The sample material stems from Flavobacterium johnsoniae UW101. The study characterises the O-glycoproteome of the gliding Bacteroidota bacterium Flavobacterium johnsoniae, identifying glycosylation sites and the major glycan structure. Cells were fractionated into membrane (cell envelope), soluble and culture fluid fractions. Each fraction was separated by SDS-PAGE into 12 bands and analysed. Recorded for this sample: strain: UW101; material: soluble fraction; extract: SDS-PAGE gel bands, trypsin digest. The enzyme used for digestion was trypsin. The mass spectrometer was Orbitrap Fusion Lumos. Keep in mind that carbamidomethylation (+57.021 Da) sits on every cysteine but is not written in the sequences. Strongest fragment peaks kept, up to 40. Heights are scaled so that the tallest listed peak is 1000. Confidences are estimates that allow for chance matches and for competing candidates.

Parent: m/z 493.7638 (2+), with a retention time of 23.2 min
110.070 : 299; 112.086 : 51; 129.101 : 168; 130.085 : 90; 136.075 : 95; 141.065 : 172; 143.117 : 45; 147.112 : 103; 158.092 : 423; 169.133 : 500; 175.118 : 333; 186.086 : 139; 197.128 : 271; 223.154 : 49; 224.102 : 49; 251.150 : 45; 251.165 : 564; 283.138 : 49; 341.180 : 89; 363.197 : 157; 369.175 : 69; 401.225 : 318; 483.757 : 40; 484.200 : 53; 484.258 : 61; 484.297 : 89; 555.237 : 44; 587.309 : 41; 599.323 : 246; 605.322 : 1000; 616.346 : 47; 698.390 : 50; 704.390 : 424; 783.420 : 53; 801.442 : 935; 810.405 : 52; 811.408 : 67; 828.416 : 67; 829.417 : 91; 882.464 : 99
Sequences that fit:
1) NAPVLETSR, confident
Modified residues: none; Chemical formula: C41H71N13O15; Calculated mass: 985.5193 Da; Mass error: -6.3 ppm; Matched intensity: 62%; Source protein: Uncharacterized protein (Fjoh_0587, A5FMF0); Taxon: Flavobacterium johnsoniae; Measured neutral mass: 985.513 Da; Residues the ladder does not order: N1-A2, L5-E6, T7-S8
Ion assignments:
175.118 y1
363.197 y3
605.322 y5
704.390 y6
801.442 y7
401.225 y7^2
186.086 b2
283.138 b3
587.309 y5-H2O
158.092 a2
169.133 internal PV-CO
197.128 internal PV
112.086 immonium R-NH3